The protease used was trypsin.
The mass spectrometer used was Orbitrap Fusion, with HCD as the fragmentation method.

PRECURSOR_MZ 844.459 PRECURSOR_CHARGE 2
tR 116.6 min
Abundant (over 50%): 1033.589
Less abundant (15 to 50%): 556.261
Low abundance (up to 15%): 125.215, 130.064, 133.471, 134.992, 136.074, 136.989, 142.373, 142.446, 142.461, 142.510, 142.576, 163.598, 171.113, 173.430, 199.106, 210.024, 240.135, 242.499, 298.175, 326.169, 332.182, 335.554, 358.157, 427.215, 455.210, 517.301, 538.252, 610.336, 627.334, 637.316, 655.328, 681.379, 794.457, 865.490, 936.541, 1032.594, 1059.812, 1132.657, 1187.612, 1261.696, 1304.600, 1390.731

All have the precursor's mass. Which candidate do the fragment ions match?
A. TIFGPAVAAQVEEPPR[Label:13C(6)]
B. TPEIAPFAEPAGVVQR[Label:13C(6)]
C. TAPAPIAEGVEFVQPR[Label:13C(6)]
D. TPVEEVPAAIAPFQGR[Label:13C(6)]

Candidate D: TPVEEVPAAIAPFQGR[Label:13C(6)]. The b and y ions that match come to 0 for A, 1 for B, 0 for C and 15 for D.

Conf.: 99%
Peak annotations: y5+ (610.336); y6+ (681.379); y7+ (794.457); y8+ (865.490); y9+ (936.541); y10+ (1033.589); y10++ (517.301); y11+ (1132.657); y12+ (1261.696); y13+ (1390.731); b2+ (199.106); b3+ (298.175); b4+ (427.215); b5+ (556.261); b6+ (655.328); b5-H2O+ (538.252); b6-H2O+ (637.316); a2+ (171.113); a6+ (627.334); PAA internal (240.135); PVE internal (326.169); VEE internal (358.157); PVEE internal (455.210)